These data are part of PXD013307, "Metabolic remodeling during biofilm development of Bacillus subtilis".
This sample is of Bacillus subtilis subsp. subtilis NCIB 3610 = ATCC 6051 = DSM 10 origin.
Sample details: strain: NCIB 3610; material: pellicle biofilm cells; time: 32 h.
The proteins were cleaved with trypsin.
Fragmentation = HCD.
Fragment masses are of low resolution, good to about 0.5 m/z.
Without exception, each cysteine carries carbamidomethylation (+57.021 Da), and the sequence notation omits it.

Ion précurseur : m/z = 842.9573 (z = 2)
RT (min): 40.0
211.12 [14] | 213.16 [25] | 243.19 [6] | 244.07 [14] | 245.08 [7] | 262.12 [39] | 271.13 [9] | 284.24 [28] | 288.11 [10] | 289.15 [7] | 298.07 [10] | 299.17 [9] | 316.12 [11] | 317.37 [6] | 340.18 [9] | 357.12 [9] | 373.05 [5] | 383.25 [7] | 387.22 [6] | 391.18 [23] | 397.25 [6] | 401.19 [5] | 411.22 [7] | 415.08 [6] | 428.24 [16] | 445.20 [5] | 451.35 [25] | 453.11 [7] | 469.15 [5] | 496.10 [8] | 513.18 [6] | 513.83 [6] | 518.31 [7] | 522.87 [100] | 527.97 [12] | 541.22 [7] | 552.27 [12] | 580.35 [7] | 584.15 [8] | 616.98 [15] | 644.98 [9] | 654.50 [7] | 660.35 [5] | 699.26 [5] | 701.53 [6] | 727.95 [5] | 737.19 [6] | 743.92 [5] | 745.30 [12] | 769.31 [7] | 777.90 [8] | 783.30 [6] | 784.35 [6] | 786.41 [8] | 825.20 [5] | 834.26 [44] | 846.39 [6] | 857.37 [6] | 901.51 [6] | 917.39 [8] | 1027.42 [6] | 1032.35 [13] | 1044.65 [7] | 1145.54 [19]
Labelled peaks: 288.11 -> y2 | 387.22 -> y3 | 518.31 -> y4 | 745.30 -> y6 | 901.51 -> y7 | 451.35 -> y7(2+) | 552.27 -> y9(2+) | 616.98 -> y10(2+) | 786.41 -> y13(2+) | 211.12 -> b2 | 453.11 -> b4 | 784.35 -> b7 | 527.97 -> b9(2+) | 271.13 -> y2-17 | 834.26 -> p-18(2+)
Possible peptides:
- LPIEESDRNIMVIR, probability 99%
Mods: none
Precursor error: +1.3 ppm
Intensity explained: 26%
Cleavages seen: 10 of 13
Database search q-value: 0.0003
Protein: Ribosomal RNA small subunit methyltransferase G (rsmG, P25813)
Taxon: Bacillus subtilis
Observed mass: 1683.900 Da
Order not shown by the fragments: I3-E4, S6-D7, I13-R14